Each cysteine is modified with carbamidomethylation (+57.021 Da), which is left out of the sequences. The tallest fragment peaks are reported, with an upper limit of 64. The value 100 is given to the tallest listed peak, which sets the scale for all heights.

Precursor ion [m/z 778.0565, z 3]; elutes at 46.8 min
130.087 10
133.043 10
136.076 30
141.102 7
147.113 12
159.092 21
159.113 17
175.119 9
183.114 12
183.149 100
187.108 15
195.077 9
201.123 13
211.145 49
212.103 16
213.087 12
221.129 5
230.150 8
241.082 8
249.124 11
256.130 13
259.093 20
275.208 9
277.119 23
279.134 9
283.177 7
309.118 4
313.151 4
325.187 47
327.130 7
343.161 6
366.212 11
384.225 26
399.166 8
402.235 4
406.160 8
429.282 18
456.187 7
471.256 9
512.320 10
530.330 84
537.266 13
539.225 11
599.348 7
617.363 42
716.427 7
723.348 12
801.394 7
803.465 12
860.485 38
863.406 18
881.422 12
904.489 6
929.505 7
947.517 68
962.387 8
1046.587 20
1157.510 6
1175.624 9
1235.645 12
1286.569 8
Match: PINPDWGTFEEVSGSVSPGTKK (99%)
Mods: none | Calculated monoisotopic mass: 2331.1383 Da | Matched intensity: 80% | Bond coverage: 15 of 21 | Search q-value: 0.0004 | Observed mass: 2331.148 Da | Order not shown by the fragments: P1-I2, P4-D5, G7-T8, F9-E10, P18-T20
Peak identities: {"y1-NH3": 130.087, "y1": 147.113, "imm W": 159.092, "VS-CO internal": 159.113, "a2": 183.149, "VS internal": 187.108, "b2": 211.145, "NP internal": 212.103, "PD internal": 213.087, "TF-CO internal": 221.129, "TK internal": 230.150, "EE-H2O internal": 241.082, "TF internal": 249.124, "PGT internal": 256.130, "EE internal": 259.093, "y2": 275.208, "FE internal": 277.119, "b3": 325.187, "NPD internal": 327.130, "SPGT internal": 343.161, "PGTK internal": 384.225, "PDW internal": 399.166, "y8^2": 402.235, "FEE internal": 406.160, "PDWG internal": 456.187, "y5-H2O": 512.320, "y5": 530.330, "b5": 537.266, "y6-H2O": 599.348, "y6": 617.363, "y7": 716.427, "b6": 723.348, "y8": 803.465, "y9": 860.485, "b8-H2O": 863.406, "b8": 881.422, "y10-H2O": 929.505, "y10": 947.517, "y11": 1046.587, "y12": 1175.624, "b11": 1286.569}

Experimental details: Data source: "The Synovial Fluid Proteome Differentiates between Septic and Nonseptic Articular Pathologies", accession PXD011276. Material from Equus caballus was analysed. Experimental condition: material: synovial fluid; health: osteoarthritis; extract: ProteoMiner low-abundance protein enrichment, on-bead tryptic digest. Digestion enzyme: trypsin. Analysis was carried out on Q Exactive.